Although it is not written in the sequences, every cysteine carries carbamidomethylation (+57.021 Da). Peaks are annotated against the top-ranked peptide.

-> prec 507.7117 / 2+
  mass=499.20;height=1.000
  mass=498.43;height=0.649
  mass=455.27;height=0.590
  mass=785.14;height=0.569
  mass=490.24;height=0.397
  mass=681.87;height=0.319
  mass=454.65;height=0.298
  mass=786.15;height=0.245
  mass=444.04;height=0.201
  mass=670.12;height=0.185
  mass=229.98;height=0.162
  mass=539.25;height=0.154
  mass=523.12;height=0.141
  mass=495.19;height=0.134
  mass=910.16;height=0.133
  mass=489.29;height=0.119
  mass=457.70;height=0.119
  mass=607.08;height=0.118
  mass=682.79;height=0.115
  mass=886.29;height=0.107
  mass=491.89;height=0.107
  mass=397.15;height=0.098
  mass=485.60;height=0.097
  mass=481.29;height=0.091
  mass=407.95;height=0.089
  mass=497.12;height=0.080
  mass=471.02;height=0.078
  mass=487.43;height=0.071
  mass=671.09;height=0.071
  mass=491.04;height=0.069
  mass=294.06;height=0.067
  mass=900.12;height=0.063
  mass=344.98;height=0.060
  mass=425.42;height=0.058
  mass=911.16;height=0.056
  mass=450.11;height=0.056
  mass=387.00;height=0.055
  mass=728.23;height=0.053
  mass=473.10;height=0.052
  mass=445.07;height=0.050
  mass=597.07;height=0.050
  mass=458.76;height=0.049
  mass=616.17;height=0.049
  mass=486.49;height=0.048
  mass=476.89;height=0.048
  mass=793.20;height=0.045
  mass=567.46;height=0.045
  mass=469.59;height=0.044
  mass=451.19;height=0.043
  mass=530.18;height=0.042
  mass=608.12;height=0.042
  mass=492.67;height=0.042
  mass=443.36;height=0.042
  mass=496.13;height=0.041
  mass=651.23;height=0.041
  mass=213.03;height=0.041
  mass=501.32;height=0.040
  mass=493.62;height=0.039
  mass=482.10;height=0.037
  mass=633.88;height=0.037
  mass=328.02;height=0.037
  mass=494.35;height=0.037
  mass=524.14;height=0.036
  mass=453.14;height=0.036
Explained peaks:
294.06 → y2 +FK
407.95 → y3 +N
523.12 → y4 +D
670.12 → y5 +F
785.14 → y6 +D
900.12 → y7 +D
229.98 → b2 +ND
344.98 → b3 +D
491.89 → b4 +F
607.08 → b5 +D
328.02 → b3-NH3
498.43 → p-H2O^2
524.14 → y4 iso1
608.12 → b5 iso1
671.09 → y5 iso1
786.15 → y6 iso1
Peptide call: NDDFDNFK (99%)
Mods: none
Calculated mass: 1013.4090 Da
Precursor error: -0.2 ppm
Explained intensity: 32%
Backbone bonds with an ion: 6 of 7
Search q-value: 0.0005
Protein match: Lipoxygenase (KP509_04G085100, A0A8T2UYV8)
Location: 374-381
Protein's organism: Ceratopteris richardii
Observed mass: 1013.409 Da

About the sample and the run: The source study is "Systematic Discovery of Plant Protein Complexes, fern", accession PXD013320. The origin of the sample is Ceratopteris richardii. Frozen fronds powdered, extracted in Tris/NaCl/NP40 buffer, fractionated by SEC (BioSep SEC-s4000), SP3 bead digestion with trypsin, C18 desalting, Orbitrap Fusion data-dependent CID, 75 min gradient. Sample details: run type: fraction series; material: frond extract; extract: native extract, size exclusion chromatography. Proteins were subjected to digestion with trypsin. Data were collected on Orbitrap Fusion. Expect fragment mass errors of up to 0.5 m/z.